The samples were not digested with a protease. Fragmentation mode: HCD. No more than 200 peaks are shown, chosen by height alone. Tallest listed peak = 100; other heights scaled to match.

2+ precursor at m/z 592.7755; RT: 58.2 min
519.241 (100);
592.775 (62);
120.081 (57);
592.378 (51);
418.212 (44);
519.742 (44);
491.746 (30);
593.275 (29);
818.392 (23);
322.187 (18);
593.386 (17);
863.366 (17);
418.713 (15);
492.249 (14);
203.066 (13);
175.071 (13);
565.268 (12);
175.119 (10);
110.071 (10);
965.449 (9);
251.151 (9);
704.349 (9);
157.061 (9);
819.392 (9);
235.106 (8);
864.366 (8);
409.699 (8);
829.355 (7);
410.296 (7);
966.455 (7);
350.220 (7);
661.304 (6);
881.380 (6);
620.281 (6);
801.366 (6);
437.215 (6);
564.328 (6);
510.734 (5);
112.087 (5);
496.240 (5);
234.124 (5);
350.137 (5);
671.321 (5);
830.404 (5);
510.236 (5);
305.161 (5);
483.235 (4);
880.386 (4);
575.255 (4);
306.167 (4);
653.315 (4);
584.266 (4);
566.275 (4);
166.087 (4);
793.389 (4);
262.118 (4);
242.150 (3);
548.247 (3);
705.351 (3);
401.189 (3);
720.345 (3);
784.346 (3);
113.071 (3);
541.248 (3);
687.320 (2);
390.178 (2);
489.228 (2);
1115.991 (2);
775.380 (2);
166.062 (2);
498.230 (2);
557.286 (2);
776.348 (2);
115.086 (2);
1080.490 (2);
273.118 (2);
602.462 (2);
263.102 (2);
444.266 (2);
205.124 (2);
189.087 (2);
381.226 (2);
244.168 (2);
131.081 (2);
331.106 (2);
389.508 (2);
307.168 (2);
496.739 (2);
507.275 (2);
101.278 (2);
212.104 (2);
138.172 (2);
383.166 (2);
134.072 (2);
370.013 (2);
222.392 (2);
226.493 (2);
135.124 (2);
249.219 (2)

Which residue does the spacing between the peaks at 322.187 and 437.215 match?
The gap equals 115.028 and corresponds to aspartate (D), which has a residue mass of 115.027.

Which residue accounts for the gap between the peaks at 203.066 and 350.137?
The difference is 147.071, which corresponds to phenylalanine (F), residue mass 147.068.

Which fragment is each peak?
y1: 166.087
y2: 322.187
y3: 437.215
y4: 565.268
y6++: 418.212
y7++: 491.746
b2: 203.066
b3: 350.137
b5: 620.281
b7: 863.366
b8++: 510.236
y2-NH3: 305.161
y4-NH3: 548.247
y5-NH3: 704.349
y6-NH3: 818.392
y6-NH3++: 409.699
y7-NH3++: 483.235
y8-NH3: 1080.490
a2: 175.071
p-NH3++: 584.266
p++: 592.775
internal FN-CO: 234.124
internal DF-CO: 235.106
internal FN: 262.118
internal DF: 263.102
imm. R-NH3: 112.087
imm. F: 120.081
y6++ isotope: 418.713
y7++ isotope: 492.249
b8++ isotope: 510.734
y4 isotope: 566.275
p++ isotope: 593.275
y5-NH3 isotope: 705.351
y6-NH3 isotope: 819.392
b7 isotope: 864.366

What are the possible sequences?
1) SDFNRQDRF (high, 99%)

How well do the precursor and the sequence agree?
m/z (calc) = 592.7758; error = -0.5 ppm.

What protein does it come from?
Scaffold attachment factor B1 (SAFB, Q15424), residues 738 to 746.

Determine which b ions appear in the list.
b2, b3, b5, b7 and b8.

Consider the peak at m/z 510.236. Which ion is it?
The ion observed at m/z 510.236 is b8++. It represents the first 8 residues (SDFNRQDR), charge 2+.